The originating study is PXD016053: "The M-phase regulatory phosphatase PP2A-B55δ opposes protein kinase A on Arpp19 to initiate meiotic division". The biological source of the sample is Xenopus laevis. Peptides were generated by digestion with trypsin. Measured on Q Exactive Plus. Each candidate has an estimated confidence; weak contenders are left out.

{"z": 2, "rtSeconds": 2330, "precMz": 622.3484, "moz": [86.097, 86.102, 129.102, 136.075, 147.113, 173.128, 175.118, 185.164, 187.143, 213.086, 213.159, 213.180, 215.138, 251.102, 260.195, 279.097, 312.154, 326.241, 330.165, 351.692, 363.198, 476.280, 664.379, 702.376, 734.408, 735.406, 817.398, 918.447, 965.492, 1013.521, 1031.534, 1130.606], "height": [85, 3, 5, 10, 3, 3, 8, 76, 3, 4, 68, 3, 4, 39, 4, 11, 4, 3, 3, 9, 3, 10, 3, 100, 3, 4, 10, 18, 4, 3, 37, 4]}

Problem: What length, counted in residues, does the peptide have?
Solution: Number of residues: 11.

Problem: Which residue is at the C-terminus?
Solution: Arginine, written R.

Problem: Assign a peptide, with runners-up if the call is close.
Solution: IVLTDPEISTR
P(correct): 99%

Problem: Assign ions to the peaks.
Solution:
immonium L/I 86.10
y1 175.12
a2 185.16
internal-LT-CO 187.14
internal-DP 213.09
b2 213.16
internal-LT 215.14
internal-LTD-H2O 312.15
b3 326.24
internal-LTD 330.17
y6(2+) 351.69
y3 363.20
y4 476.28
y6 702.38
y7 817.40
y8 918.45
y9-H2O 1013.52
y9 1031.53
y10 1130.61

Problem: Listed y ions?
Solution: y1, y3, y4, y6, y7, y8, y9 and y10.

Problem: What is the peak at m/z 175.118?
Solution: m/z 175.118 is due to y1, that is, the last residue (R), charge 1+.